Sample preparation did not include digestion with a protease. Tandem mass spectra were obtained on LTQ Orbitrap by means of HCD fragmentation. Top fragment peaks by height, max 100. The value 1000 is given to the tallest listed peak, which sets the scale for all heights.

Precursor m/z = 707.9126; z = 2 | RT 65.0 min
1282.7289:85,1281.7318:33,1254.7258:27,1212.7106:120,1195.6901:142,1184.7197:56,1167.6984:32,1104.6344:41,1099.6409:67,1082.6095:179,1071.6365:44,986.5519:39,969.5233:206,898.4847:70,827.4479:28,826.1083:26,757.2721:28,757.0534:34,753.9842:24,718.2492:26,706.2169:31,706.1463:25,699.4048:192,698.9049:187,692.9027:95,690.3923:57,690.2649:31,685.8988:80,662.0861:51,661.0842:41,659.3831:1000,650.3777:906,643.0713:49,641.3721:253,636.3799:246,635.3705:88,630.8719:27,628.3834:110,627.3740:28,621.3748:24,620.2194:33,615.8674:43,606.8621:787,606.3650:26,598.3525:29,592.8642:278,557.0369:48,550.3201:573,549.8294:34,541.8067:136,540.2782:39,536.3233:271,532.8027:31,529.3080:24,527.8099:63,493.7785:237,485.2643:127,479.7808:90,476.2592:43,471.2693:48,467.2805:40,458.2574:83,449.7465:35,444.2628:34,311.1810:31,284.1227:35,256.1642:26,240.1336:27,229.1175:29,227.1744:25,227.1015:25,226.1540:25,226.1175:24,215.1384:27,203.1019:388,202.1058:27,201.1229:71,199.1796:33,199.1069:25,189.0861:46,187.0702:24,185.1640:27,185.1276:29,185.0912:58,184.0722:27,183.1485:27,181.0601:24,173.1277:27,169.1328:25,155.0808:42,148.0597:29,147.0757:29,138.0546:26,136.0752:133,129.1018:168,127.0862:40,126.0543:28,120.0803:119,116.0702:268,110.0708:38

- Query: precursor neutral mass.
  1413.811 Da, calculated as (m/z − 1.00728) × 2.

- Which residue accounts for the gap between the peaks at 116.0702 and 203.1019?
  The spacing comes out at 87.0317. That corresponds to serine (S), residue mass 87.0320.

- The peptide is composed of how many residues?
  13 residues in total.

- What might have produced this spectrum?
  GPRRYTIAALLSP 0.99

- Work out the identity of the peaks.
  116.0702 (y1), 127.0862 (a2), 136.0752 (imm Y), 155.0808 (b2), 173.1277 (LS-CO internal), 185.0912 (y2-H2O), 185.1276 (IA internal), 199.1796 (LL-CO internal), 201.1229 (LS internal), 203.1019 (y2), 215.1384 (TI internal), 227.1744 (LL internal), 256.1642 (IAA internal), 311.1810 (b3), 449.7465 (b8-NH3(2+)), 458.2574 (b8(2+)), 467.2805 (b4), 485.2643 (b9-NH3(2+)), 493.7785 (b9(2+)), 541.8067 (b10-NH3(2+)), 550.3201 (b10(2+)), 598.3525 (b11-NH3(2+)), 606.8621 (b11(2+)), 630.8719 (y11(2+)), 641.3721 (b12-H2O(2+)), 650.3777 (b12(2+)), 698.9049 (precursor-H2O(2+)), 699.4048 (precursor-H2O(2+) iso1), 827.4479 (b7-NH3), 898.4847 (b8-NH3), 969.5233 (b9-NH3), 986.5519 (b9), 1071.6365 (a10), 1082.6095 (b10-NH3), 1099.6409 (b10), 1104.6344 (y10), 1184.7197 (a11), 1195.6901 (b11-NH3), 1212.7106 (b11), 1281.7318 (b12-H2O), 1282.7289 (b12-NH3)

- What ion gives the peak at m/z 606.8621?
  The signal at m/z 606.8621 corresponds to b11(2+), namely the first 11 residues (GPRRYTIAALL), charge 2+.